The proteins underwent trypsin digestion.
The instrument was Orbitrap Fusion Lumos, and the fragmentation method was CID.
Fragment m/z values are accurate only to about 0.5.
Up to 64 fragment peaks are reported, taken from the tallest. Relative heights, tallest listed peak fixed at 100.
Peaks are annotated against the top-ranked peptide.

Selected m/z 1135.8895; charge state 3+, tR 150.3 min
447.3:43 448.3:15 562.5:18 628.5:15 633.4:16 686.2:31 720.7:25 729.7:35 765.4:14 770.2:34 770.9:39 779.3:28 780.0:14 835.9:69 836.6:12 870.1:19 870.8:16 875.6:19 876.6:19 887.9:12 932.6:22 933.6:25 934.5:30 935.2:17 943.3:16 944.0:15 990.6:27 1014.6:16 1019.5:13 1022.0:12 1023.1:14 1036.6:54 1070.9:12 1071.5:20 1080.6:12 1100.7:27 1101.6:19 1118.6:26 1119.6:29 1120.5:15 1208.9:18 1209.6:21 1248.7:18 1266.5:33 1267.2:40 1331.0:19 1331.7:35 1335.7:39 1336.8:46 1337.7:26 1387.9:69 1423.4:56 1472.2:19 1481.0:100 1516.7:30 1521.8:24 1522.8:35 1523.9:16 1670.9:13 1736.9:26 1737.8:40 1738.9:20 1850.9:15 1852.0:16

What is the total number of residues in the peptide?
Residue count: 26.

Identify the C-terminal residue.
K, that is, lysine.

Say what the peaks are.
- y2, 447.3
- y3, 562.5
- y4, 633.4
- y6, 875.6
- y7, 990.6
- y8, 1119.6
- y9, 1248.7
- y10, 1335.7
- y11, 1521.8
- y13, 1736.9
- b6, 932.6
- b7, 1019.5
- b8, 1118.6
- b9++, 628.5
- b10++, 686.2
- b11++, 729.7
- b13++, 835.9
- b15++, 943.3
- b19++, 1208.9
- b20++, 1266.5
- b21++, 1331.0
- b8-H2O, 1100.7
- b14-H2O++, 870.1
- y8 iso1, 1120.5

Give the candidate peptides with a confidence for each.
(+229.16)-MSQENISVHDSVISQWSEEDELADAK(+229.16) (confidence 99%)

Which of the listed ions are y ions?
y2, y3, y4, y6, y7, y8, y9, y10, y11 and y13.

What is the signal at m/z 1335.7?
The peak at m/z 1335.7 comes from y10, that is, the last 10 residues (SEEDELADAK), charge 1+.

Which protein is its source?
Zinc finger ZZ-type and EF-hand domain-containing protein 1 (ZZEF1, O43149), residues 1709 to 1734.

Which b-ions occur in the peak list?
b6, b7, b8, b9, b10, b11, b13, b15, b19, b20 and b21.